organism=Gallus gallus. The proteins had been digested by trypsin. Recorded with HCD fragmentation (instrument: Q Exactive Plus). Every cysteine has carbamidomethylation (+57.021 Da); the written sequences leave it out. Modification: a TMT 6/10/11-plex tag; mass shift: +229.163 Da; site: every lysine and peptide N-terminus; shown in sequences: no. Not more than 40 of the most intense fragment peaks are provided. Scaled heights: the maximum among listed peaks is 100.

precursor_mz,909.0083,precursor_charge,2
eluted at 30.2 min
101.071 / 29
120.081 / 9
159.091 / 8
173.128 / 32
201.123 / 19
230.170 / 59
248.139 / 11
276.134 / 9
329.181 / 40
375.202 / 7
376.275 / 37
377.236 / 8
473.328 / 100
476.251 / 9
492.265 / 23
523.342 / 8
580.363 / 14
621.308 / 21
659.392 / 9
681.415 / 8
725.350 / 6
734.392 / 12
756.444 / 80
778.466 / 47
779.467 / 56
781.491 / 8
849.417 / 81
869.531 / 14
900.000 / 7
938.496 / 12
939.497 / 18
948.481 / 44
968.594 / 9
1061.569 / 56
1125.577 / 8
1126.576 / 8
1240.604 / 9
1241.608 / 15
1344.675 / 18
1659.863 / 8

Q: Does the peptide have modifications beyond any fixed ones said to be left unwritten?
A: Modifications to report: none.

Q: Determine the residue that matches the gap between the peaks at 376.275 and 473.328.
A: It works out to 97.053, which fits proline (P) (residue mass 97.053).

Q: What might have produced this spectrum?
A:
1) FDELDVLPGEPK (confidence 99%)

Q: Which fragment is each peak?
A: 120.08 = F immonium, 230.17 = whole tag, 376.28 = y1, 377.24 = b1, 473.33 = y2, 492.27 = b2, 621.31 = b3, 659.39 = y4, 734.39 = b4, 756.44 = y5, 849.42 = b5, 869.53 = y6, 900.00 = p-H2O(2+), 948.48 = b6, 968.59 = y7, 1061.57 = b7, 1344.68 = b10

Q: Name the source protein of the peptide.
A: TBC1 domain family member 10A (TBC1D10A, A0A8V0X4R4), residues 155 to 166.

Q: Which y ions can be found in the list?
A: y1, y2, y4, y5, y6 and y7.